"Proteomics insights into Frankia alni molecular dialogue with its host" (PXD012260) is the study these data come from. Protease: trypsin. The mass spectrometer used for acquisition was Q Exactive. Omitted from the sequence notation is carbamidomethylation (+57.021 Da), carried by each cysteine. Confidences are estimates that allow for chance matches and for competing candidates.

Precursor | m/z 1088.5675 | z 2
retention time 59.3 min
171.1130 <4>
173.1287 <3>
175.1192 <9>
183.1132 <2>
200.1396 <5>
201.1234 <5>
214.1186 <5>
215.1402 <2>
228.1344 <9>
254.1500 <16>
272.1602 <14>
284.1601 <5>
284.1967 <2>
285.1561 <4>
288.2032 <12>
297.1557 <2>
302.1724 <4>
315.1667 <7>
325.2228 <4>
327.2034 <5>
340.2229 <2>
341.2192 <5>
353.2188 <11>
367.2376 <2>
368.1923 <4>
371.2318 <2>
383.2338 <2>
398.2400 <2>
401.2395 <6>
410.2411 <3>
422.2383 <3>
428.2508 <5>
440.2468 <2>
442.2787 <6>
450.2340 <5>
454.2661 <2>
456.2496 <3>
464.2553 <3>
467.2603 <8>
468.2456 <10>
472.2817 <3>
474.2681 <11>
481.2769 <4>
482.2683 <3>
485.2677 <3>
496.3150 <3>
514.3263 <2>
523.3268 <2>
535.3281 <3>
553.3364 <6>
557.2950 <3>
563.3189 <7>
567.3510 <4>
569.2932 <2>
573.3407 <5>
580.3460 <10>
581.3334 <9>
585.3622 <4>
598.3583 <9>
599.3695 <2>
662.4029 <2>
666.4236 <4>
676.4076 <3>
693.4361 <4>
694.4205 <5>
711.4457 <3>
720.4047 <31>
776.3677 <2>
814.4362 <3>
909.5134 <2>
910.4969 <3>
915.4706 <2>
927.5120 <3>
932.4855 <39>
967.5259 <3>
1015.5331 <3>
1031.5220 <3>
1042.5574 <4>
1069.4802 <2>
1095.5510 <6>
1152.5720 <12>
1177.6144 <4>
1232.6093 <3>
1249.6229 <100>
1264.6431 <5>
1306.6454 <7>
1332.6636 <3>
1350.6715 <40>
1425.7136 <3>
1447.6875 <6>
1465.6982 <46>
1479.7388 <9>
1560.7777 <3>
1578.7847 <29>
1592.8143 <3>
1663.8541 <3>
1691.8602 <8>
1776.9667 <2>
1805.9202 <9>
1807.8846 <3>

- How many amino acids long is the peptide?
  It has 20 residues.

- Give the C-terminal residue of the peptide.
  The residue is arginine (R).

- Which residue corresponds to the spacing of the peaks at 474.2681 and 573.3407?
  The difference is 99.0726, which corresponds to valine (V), residue mass 99.0684.

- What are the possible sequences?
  {"GLTVNLLDTPGYPDFVGELR": "99%"}

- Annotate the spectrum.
  1249.6229 y11, 1465.6982 y13, 1350.6715 y12, 932.4855 y8, 720.4047 y6, 1578.7847 y14, 254.1500 b3-18, 272.1602 b3, 1152.5720 y10, 288.2032 y2, 353.2188 b4-18, 474.2681 y4, 468.2456 b5-17, 580.3460 b6-18, 175.1192 y1, 581.3334 b6-17, 228.1344 internal-NL, 1805.9202 y16, 598.3583 b6, 1691.8602 y15, 467.2603 b5-18, 315.1667 internal-TVN, 1095.5510 y9, 1447.6875 y13-18, 341.2192 internal-NLL, 428.2508 internal-LTVN, 573.3407 y5, 200.1396 internal-NL-28, 327.2034 internal-VNL, 214.1186 internal-VN, 201.1234 internal-TV, 694.4205 b7-17, 171.1130 b2, 693.4361 b7-18, 711.4457 b7, 1332.6636 y12-18, 485.2677 b5, 927.5120 b9, 1560.7777 y14-18, 173.1287 internal-TV-28, 456.2496 internal-NLLD, 910.4969 b9-17, 297.1557 internal-TVN-18, 909.5134 b9-18, 371.2318 b4, 215.1402 internal-LT, 183.1132 internal-TV-18

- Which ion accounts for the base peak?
  mz=1249.6229; ion=y11; description=the last 11 residues (PGYPDFVGELR), charge 1+

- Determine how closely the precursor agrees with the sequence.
  That is an error of -0.3 ppm, since the calculated m/z is 1088.5679.

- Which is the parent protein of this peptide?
  Elongation factor G (FRAAL2131, Q0RNV6), residues 61 to 80.